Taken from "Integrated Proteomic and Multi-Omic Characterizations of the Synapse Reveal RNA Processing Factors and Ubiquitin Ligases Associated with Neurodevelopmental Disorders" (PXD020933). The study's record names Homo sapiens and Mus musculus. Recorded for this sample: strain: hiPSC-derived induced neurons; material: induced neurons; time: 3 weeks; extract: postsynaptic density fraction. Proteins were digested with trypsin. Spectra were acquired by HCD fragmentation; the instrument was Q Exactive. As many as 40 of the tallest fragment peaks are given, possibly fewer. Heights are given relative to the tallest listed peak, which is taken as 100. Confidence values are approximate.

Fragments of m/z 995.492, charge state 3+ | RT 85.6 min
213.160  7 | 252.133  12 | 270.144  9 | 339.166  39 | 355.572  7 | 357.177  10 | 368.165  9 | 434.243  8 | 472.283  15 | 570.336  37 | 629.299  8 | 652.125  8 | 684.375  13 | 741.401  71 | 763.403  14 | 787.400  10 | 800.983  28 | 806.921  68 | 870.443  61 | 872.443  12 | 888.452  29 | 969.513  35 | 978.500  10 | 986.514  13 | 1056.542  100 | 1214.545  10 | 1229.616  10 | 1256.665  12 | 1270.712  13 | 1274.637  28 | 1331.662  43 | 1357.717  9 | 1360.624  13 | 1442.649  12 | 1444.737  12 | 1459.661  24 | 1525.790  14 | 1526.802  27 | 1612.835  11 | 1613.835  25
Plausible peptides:
#1 LDLW(diox)NLNNDTEVPTASISVEGNPALNR - long shot, 35%
#2 another sequence or form - likely, 65%
Fragment annotation: 252.133 internal-PTA-18, 270.144 internal-PTA, 357.177 internal-PTAS, 570.336 y(5), 684.375 y(6), 741.401 y(7), 763.403 y(15)^2+, 787.400 b(6), 870.443 y(8), 969.513 y(9), 1056.542 y(10), 1214.545 b(10)-17, 1256.665 y(12), 1442.649 b(12)-17, 1459.661 b(12), 1525.790 y(15)